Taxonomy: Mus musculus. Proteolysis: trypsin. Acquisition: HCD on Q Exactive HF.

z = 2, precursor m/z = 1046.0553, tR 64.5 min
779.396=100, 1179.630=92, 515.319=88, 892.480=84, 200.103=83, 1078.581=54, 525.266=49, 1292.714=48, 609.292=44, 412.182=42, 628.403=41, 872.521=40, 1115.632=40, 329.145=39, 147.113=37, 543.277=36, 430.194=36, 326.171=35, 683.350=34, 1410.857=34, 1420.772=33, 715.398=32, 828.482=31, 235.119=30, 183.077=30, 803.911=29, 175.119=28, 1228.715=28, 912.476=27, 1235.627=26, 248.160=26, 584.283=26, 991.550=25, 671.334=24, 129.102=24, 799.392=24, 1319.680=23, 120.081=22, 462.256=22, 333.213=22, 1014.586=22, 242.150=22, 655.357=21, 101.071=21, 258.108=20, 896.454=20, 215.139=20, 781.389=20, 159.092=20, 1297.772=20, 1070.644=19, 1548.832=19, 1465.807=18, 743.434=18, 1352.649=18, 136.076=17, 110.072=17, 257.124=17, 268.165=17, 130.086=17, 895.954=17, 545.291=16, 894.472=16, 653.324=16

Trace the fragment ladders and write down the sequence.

The uncharged mass of the precursor at m/z 1046.0553 (2+) is 2090.096 Da.

With water plus a proton (19.018) as the starting point, the y ladder from the C-terminus reads:
y1 147.113: +128.095 = K
y3 333.213: +186.100 = a gap that fits S + V (order open)
y4 462.256: +129.043 = E
y5 609.292: +147.036 = M(+15.99)
y7 779.396: +170.104 = a gap that fits A + V, or G + L/I (order open)
y8 892.480: +113.084 = L/I
y9 991.550: +99.070 = V
y10 1078.581: +87.031 = S
y11 1179.630: +101.049 = T
y12 1292.714: +113.084 = L/I
y13 1420.772: +128.058 = Q
y14 1548.832: +128.060 = Q
Whole peptide (MH+) minus the last y ion: 542.27 = an unresolved gap

b ions, from the N-terminus, starting at a proton (1.007):
b2 200.103: +199.096 = a gap that fits A + Q (order open)
b3 329.145: +129.042 = E
b4 430.194: +101.049 = T
b5 543.277: +113.083 = L/I
b6 671.334: +128.057 = Q
b7 799.392: +128.058 = Q
b8 912.476: +113.084 = L/I

What the steps support is <199.096>ETLQQLTSVL<170.104>M(ox)E<186.100>K; they leave the rest open. Leu and Ile weigh the same, so both are written L.

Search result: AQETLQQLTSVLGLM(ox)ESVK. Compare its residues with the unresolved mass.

AQ weighs 199.096, for the gap of 199.096.
GL weighs 170.106, for the gap of 170.104.
SV weighs 186.100, for the gap of 186.100.
The peptide's calculated mass is 2090.093 Da.

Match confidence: very strong, 99%
Interpreted peaks:
101.071: Imm-Q
129.102: y1-H2O
130.086: y1-NH3
147.113: y1
183.077: b2-NH3
200.103: b2
215.139: internal TL
242.150: internal LQ
257.124: internal QQ
258.108: internal QE
329.145: b3
333.213: y3
412.182: b4-H2O
430.194: b4
462.256: y4
525.266: b5-H2O
543.277: b5
545.291: y5-CH4SO
609.292: y5
653.324: b6-H2O
671.334: b6
715.398: y7-CH4SO
779.396: y7
781.389: b7-H2O
799.392: b7
828.482: y8-CH4SO
892.480: y8
894.472: b8-H2O
912.476: b8
991.550: y9
1014.586: y10-CH4SO
1078.581: y10
1115.632: y11-CH4SO
1179.630: y11
1228.715: y12-CH4SO
1292.714: y12
1420.772: y13
1548.832: y14